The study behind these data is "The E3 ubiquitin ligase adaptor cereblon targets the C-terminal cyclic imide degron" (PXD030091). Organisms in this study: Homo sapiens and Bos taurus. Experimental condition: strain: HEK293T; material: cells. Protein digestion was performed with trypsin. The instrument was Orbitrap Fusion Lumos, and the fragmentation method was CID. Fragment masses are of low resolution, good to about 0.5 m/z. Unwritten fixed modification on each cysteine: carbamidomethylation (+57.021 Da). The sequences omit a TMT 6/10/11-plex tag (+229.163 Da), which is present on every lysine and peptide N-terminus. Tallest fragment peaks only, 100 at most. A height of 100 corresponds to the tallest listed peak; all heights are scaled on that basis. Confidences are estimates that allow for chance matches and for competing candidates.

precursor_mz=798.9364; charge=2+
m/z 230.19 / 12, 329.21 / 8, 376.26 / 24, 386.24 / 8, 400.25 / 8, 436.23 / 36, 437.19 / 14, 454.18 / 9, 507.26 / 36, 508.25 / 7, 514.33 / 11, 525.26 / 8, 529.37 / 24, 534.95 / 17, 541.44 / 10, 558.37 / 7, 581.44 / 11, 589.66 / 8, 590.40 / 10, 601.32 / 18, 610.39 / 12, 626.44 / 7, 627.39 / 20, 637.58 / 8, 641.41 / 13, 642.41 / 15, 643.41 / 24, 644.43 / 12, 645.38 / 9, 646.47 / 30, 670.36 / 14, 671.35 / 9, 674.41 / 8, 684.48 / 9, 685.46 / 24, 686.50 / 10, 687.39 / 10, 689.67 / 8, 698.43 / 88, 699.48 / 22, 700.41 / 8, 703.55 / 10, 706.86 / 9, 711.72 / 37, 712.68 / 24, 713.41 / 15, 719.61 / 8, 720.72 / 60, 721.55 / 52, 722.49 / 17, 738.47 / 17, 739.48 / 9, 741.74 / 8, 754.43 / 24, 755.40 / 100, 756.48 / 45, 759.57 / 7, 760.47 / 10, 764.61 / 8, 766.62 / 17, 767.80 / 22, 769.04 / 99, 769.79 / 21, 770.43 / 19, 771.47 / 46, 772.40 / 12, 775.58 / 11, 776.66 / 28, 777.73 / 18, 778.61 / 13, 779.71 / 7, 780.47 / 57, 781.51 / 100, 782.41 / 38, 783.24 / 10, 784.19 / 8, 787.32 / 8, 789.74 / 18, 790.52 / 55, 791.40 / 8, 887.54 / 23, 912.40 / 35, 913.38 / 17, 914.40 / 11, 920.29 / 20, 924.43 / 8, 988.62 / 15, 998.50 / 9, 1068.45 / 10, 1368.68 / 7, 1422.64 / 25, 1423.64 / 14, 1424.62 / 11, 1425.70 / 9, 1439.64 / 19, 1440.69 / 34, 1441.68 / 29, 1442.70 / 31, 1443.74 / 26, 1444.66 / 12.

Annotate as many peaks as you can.
- 687.39: y(5)
- 912.40: y(7)
- 1068.45: y(8)
- 534.95: y(8)++
- 329.21: b(1)
- 400.25: b(2)
- 529.37: b(3)
- 685.46: b(4)
- 646.47: b(9)++
- 1422.64: b(10)
- 789.74: p-H2O++
- 686.50: b(4) isotope
- 913.38: y(7) isotope
- 1423.64: b(10) isotope

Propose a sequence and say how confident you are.
VAERPQHMLMR, probability 98%

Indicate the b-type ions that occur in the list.
b1, b2, b3, b4, b9 and b10.

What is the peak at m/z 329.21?
The ion at m/z 329.21 is b(1), corresponding to the first residue (V), charge 1+.